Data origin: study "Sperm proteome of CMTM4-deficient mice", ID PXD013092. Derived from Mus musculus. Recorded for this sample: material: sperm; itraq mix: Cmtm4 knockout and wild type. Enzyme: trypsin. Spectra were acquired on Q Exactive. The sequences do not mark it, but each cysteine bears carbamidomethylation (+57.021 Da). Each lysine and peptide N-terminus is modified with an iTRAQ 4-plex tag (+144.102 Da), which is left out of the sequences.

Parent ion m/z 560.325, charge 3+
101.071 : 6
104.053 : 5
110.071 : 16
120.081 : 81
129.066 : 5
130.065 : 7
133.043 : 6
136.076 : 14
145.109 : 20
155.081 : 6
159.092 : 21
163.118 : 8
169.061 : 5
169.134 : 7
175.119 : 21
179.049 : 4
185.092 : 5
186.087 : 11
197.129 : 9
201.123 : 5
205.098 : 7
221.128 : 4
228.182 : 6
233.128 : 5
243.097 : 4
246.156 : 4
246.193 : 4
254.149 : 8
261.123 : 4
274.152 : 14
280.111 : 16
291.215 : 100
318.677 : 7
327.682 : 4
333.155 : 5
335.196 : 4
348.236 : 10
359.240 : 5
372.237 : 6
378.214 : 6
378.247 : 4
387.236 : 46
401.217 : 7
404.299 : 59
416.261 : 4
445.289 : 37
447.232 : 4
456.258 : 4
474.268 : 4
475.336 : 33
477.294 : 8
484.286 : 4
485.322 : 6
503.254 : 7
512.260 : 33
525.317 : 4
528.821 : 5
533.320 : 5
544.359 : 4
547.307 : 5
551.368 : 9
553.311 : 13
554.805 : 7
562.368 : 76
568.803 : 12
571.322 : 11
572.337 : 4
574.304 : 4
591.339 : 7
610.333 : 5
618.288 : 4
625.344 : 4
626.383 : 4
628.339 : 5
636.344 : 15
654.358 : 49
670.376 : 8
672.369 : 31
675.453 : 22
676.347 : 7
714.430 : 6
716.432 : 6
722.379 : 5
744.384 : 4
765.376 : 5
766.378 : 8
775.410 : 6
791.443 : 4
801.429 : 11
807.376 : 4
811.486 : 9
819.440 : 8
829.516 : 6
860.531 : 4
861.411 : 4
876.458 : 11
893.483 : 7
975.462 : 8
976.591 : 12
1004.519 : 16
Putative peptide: ELPSTFGQLSALK
Assignment confidence: confident, 99%
Mods: only the fixed ones
Elemental formula: C71[13C]6H127N17[15N]2O22
Theoretical neutral mass: 1677.9545 Da
Share of listed intensity explained: 55%
Bond coverage: 12 of 12
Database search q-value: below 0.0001
Protein's organism: Mus musculus
Precursor neutral mass: 1677.953 Da
Residues the ladder does not order: none
Peak annotations:
- 291.215: y1
- 404.299: y2
- 475.336: y3
- 562.368: y4
- 675.453: y5
- 860.531: y7
- 274.152: b1
- 387.236: b2
- 484.286: b3
- 571.322: b4
- 672.369: b5
- 819.440: b6
- 876.458: b7
- 1004.519: b8
- 544.359: y4-H2O
- 553.311: b4-H2O
- 654.358: b5-H2O
- 801.429: b6-H2O
- 246.156: a1
- 359.240: a2
- 791.443: a6
- 185.092: internal-PS
- 186.087: internal-GQ
- 201.123: internal-LS
- 205.098: internal-FG
- 333.155: internal-FGQ
- 618.288: internal-PSTFGQ
- 101.071: imm Q
- 120.081: imm F
- 145.109: intact tag